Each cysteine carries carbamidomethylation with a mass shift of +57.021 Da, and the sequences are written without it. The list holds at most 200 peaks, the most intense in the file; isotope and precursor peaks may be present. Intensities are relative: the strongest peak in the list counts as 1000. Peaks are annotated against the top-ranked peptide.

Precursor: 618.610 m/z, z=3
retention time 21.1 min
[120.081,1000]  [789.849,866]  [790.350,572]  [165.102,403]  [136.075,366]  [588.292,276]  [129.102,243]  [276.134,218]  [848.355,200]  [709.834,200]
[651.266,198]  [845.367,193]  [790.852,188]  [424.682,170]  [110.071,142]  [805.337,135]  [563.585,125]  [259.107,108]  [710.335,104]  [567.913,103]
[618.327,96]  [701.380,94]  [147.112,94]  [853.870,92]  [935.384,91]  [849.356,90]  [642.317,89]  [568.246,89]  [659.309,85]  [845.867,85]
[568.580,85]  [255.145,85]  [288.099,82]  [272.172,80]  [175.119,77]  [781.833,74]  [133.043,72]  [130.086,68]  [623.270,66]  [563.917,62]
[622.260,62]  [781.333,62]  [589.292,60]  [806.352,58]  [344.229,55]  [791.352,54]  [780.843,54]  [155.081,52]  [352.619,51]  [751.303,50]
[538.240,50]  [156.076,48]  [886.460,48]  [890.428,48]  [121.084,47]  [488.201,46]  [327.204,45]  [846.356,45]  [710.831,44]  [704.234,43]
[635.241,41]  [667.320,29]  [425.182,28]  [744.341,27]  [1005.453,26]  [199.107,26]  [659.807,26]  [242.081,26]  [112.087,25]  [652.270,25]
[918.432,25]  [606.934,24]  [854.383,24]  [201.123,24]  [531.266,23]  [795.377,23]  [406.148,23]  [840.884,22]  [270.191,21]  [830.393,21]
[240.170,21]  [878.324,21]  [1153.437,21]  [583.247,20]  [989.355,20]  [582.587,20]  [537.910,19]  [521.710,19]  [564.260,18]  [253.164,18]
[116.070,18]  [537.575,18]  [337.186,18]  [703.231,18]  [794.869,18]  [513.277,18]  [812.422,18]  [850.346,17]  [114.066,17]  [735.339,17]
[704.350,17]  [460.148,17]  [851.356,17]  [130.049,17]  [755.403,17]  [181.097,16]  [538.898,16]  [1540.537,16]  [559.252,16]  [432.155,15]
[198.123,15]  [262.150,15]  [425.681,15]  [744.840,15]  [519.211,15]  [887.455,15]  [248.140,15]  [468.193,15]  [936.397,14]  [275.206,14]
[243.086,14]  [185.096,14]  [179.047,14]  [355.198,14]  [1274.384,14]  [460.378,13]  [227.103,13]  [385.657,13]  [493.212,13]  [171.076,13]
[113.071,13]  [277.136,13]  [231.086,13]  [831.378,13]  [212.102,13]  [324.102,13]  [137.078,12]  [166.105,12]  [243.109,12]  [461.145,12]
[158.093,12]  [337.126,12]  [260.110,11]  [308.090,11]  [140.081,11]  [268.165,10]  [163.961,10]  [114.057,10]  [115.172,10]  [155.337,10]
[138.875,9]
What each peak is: 175.119 y1 +R, 272.172 y2 +P, 531.266 y4 +CV, 588.292 y5 +G, 701.380 y6 +I, 886.460 y8 +GQ, 659.309 y11^2 +CRD, 709.834 y12^2 +T, 789.849 y13^2 +C, 853.870 y14^2 +Q, 276.134 b2 +FQ, 158.093 y1-17, 255.145 y2-17, 780.843 y13-18^2, 781.333 y13-17^2, 845.367 y14-17^2, 259.107 b2-17, 248.140 a2, 112.087 Imm-R-17, 120.081 Imm-F, 133.043 Imm-C(cam), 121.084 Imm-F+i, 260.110 b2-17+i, 277.136 b2+i, 589.292 y5+i, 659.807 y11^2+i, 710.335 y12^2+i, 710.831 y12^2+2i, 781.833 y13-17^2+i, 790.350 y13^2+i, 790.852 y13^2+2i, 791.352 y13^2+3i, 845.867 y14-17^2+i
Likeliest peptide: FQCTCRDGQIGCVPR
Chance of being right: 0.99
Modifications: only the fixed ones; Theoretical neutral mass: 1852.8131 Da; Matched intensity: 49%; Bonds covered: 10 of 14; Protein: CCN family member 3 (CCN3, P48745); Observed mass: 1852.808 Da; Order not shown by the fragments: C5-D7, G8-Q9, C12-V13

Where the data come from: The sample was taken from Homo sapiens. Conditions of this sample: material: urine; clinical group: healthy; extract: protein fraction (ultrafiltration retentate, digested); fraction: fraction 7-9; method: LC-MS/MS, Q Exactive. Fragmentation used: HCD.